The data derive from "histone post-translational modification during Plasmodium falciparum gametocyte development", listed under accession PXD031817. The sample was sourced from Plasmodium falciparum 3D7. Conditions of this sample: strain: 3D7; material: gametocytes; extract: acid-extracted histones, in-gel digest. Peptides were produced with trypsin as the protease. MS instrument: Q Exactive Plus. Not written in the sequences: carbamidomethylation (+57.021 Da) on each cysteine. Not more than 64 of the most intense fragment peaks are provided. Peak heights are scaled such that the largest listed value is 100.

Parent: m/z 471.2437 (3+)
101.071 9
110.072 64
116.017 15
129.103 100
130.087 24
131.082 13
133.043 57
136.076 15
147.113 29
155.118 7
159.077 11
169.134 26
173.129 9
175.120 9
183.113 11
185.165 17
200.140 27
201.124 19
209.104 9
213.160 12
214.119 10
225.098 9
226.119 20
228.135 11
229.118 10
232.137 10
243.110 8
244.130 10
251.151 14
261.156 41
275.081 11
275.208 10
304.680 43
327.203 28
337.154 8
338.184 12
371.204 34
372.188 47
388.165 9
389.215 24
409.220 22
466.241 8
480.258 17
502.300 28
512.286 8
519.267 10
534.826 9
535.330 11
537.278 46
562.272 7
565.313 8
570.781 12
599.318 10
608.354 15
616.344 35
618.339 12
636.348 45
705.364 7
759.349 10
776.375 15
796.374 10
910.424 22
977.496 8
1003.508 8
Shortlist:
  ASIHAGVCNIQNK (prob. 99%)
Molecular formula: C58H98N20O19S
Calculated monoisotopic mass: 1410.7038 Da
Mass error: +3.9 ppm
Backbone bonds with an ion: 11 of 12
Source protein: LCCL domain-containing protein (PF3D7_0109100, Q8I252)
Position in protein: 788-800
Taxon: Plasmodium falciparum
Neutral mass: 1410.709 Da
Residues the ladder does not order: A1-S2
Matched peaks: 129.103 -> y1-H2O; 110.072 -> H immonium; 133.043 -> C(cam) immonium; 372.188 -> y3-NH3; 537.278 -> b6; 636.348 -> b7; 261.156 -> y2; 616.344 -> y5; 371.204 -> y3-H2O; 147.113 -> y1; 502.300 -> y4; 200.140 -> int(NI-CO); 389.215 -> y3; 130.087 -> y1-NH3; 409.220 -> b4; 910.424 -> b9; 201.124 -> int(SI); 480.258 -> b5; 608.354 -> a7; 776.375 -> y6; 251.151 -> int(IH); 131.082 -> y2^2; 570.781 -> y10^2; 618.339 -> b7-H2O; 338.184 -> int(SIH); 275.081 -> int(CN); 159.077 -> b2; 228.135 -> int(NI); 183.113 -> int(SI-H2O); 759.349 -> y6-NH3; 519.267 -> b6-H2O; 244.130 -> y2-NH3; 796.374 -> b8; 599.318 -> y5-NH3; 388.165 -> int(CNI); 209.104 -> int(HA); 101.071 -> Q immonium; 173.129 -> int(SI-CO); 243.110 -> int(QN); 1003.508 -> y9; 562.272 -> y10-NH3^2